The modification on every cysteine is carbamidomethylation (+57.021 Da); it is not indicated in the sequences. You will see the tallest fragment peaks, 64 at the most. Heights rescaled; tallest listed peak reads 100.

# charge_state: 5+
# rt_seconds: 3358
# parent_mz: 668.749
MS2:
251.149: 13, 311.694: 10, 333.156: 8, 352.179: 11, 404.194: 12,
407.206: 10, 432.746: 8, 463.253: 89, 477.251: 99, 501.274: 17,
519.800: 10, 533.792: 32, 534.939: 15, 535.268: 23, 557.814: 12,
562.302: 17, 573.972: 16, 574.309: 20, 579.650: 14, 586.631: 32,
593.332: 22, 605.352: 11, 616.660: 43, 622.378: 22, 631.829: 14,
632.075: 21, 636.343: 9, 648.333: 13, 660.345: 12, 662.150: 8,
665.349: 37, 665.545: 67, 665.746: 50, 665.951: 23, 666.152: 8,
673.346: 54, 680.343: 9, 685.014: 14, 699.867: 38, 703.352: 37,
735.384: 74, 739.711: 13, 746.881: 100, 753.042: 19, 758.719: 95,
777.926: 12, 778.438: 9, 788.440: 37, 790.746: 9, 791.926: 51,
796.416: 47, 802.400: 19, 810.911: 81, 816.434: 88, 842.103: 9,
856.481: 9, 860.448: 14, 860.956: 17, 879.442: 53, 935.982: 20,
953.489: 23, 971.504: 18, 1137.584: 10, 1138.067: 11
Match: YSRPAQLHIGFQALHQFCALHNQPPRPR (secure, 99%)
PTMs: only the fixed ones | Molecular formula: C150H227N49O37S | Calculated mass: 3338.7108 Da | Cleavages seen: 17 of 27 | Source protein: Ubiquitin-like modifier-activating enzyme 1 (Uba1, Q02053) | Species: Mus musculus
Peak annotations: internal-LH = 251.15 | y5++ = 311.69 | internal-GFQ = 333.16 | b6++ = 352.18 | internal-GFQA = 404.19 | b3+ = 407.21 | y7++ = 432.75 | b8++ = 477.25 | y8++ = 501.27 | b9++ = 533.79 | y9++ = 557.81 | b10++ = 562.30 | b15+++ = 573.97 | b15+++ iso1 = 574.31 | y14+++ = 586.63 | y10++ = 593.33 | y5-NH3+ = 605.35 | b16+++ = 616.66 | y5+ = 622.38 | prec-NH3^5 = 665.35 | prec-NH3^5 iso1 = 665.55 | prec-NH3^5 iso2 = 665.75 | prec-NH3^5 iso3 = 665.95 | y11++ = 673.35 | b12++ = 699.87 | b6+ = 703.35 | b13++ = 735.38 | y18+++ = 739.71 | y12++ = 746.88 | y19+++ = 758.72 | a7+ = 788.44 | b14++ = 791.93 | y20+++ = 796.42 | y13-NH3++ = 802.40 | y13++ = 810.91 | b7+ = 816.43 | y21+++ = 842.10 | b15++ = 860.45 | b15++ iso1 = 860.96 | y14++ = 879.44 | y15++ = 935.98 | b8+ = 953.49 | y16++ = 971.50 | y19++ = 1137.58

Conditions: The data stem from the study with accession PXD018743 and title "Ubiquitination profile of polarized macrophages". The sample derives from Mus musculus. Sample details: material: macrophages; treatment: interleukin-4; extract: K-ε-GG ubiquitin remnant peptide enrichment. Enzymatic digestion was performed using trypsin. For these measurements the instrument was Q Exactive and fragmentation was done by HCD.